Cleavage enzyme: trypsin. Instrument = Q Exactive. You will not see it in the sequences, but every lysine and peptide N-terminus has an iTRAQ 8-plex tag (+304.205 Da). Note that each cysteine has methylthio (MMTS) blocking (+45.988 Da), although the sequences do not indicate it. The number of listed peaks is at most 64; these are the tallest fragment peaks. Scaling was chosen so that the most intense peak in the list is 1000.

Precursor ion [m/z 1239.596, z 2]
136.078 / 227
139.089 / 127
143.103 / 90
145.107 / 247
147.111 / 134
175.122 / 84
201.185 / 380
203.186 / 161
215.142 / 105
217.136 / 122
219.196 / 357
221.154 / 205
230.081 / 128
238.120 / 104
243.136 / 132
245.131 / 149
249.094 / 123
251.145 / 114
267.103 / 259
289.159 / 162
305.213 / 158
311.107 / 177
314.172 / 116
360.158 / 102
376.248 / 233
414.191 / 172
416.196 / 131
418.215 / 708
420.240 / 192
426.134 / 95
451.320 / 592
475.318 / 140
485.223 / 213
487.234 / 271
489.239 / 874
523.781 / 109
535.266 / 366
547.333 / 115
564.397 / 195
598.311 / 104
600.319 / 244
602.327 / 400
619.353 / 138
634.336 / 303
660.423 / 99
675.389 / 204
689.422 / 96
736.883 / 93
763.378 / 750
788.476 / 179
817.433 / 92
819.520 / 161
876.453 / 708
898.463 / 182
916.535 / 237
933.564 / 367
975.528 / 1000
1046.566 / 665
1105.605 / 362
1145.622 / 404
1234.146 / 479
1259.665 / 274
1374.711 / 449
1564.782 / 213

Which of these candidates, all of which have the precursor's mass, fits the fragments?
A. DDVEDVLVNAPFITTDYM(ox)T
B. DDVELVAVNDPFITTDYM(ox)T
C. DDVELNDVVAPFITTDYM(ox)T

B fits best.

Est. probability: 99%
Annotation:
136.078 → Y immonium
249.094 → y2-H2O+
267.103 → y2+
305.213 → cleaved tag
360.158 → internal-DPF
420.240 → b1+
426.134 → internal-DYM(ox)
535.266 → b2+
634.336 → b3+
763.378 → b4+
876.453 → b5+
975.528 → b6+
1046.566 → b7+
1145.622 → b8+
1259.665 → b9+
1374.711 → b10+